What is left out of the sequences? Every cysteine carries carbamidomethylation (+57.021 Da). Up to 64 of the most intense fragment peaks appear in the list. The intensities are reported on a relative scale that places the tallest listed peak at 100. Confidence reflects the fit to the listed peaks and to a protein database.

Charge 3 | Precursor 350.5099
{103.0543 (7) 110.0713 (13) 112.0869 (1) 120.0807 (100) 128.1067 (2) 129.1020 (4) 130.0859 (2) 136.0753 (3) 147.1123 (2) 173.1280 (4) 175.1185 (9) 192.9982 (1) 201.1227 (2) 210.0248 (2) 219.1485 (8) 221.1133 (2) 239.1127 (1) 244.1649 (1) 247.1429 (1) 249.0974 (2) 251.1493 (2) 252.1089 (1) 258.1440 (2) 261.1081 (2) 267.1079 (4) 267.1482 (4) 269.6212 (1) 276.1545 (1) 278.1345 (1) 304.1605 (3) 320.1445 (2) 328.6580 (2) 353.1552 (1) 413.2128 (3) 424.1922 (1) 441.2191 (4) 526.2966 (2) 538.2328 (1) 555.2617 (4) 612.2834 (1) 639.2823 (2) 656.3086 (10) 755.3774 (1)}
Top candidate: FFVTNHER - very strong
Elemental formula: C48H68N14O13
Intensity explained: 84%
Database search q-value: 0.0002
Species: Rattus norvegicus
Order taken from the database: none
Peak assignments:
{103.0543 (7)(?) 110.0713 (13)(imm H) 112.0869 (1)(imm R-NH3) 120.0807 (100)(imm F) 128.1067 (2)(?) 129.1020 (4)(?) 130.0859 (2)(?) 136.0753 (3)(?) 147.1123 (2)(?) 173.1280 (4)(internal VT-CO) 175.1185 (9)(y1) 192.9982 (1)(?) 201.1227 (2)(internal VT) 210.0248 (2)(?) 219.1485 (8)(internal FV-CO) 221.1133 (2)(y3^2) 239.1127 (1)(internal HE-CO) 244.1649 (1)(?) 247.1429 (1)(internal FV) 249.0974 (2)(internal HE-H2O) 251.1493 (2)(?) 252.1089 (1)(internal NH) 258.1440 (2)(?) 261.1081 (2)(?) 267.1079 (4)(internal HE) 267.1482 (4)(a2) 269.6212 (1)(y4-NH3^2) 276.1545 (1)(?) 278.1345 (1)(y4^2) 304.1605 (3)(y2) 320.1445 (2)(y5-NH3^2) 328.6580 (2)(y5^2) 353.1552 (1)(internal TNH) 413.2128 (3)(?) 424.1922 (1)(y3-NH3) 441.2191 (4)(y3) 526.2966 (2)(?) 538.2328 (1)(y4-NH3) 555.2617 (4)(y4) 612.2834 (1)(?) 639.2823 (2)(y5-NH3) 656.3086 (10)(y5) 755.3774 (1)(y6)}

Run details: Sample organism: Rattus norvegicus. Scent marks, urine or clitoral gland extracts diluted in 25 mM ammonium bicarbonate, in-solution trypsin digestion; nanoLC C18 (50 cm) 3-40% acetonitrile gradient, Q Exactive or Q Exactive HF, DDA top-10 HCD, label-free quantification. Digestion protease: trypsin.